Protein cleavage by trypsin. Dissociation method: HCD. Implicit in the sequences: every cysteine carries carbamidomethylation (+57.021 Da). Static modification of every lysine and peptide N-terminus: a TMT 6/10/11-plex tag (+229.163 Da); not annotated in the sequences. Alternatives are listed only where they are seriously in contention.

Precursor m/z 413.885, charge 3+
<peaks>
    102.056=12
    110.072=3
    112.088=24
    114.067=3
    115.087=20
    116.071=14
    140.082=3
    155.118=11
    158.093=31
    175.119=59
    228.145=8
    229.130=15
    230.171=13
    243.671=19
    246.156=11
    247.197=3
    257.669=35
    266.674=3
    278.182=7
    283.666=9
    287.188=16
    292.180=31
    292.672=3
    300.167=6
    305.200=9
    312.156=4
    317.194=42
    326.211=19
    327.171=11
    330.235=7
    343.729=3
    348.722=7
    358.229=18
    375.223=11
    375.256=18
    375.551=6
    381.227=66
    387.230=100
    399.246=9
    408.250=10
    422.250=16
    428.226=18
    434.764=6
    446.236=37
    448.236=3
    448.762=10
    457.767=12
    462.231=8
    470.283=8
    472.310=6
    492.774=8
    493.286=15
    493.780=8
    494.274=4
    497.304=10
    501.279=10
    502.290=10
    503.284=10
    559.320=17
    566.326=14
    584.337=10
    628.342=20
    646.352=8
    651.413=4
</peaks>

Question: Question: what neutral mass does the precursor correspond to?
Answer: A neutral mass of 1238.633 Da follows from (m/z − 1.00728) × 3.

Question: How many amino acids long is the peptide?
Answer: Length: 8 residues.

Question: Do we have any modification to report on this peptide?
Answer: Yes, namely phosphorylation on S3.

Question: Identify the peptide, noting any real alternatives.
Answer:
1. QRS(+79.97)LEAAR (very strong)

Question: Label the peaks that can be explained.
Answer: 102.056 -> imm. E; 112.088 -> imm. R-NH3; 158.093 -> y1-NH3; 175.119 -> y1; 228.145 -> y2-H2O; 229.130 -> y2-NH3; 230.171 -> whole tag; 246.156 -> y2; 257.669 -> b2^2; 292.180 -> b3-H3PO4^2; 300.167 -> y3-NH3; 317.194 -> y3; 330.235 -> a1; 348.722 -> b4-H3PO4^2; 358.229 -> b1; 381.227 -> p-H3PO4^3; 428.226 -> y4-H2O; 446.236 -> y4; 448.762 -> b6-H3PO4^2; 462.231 -> b5^2; 497.304 -> b2-NH3; 559.320 -> y5; 628.342 -> y6-H3PO4

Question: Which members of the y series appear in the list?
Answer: y1, y2, y3, y4 and y5.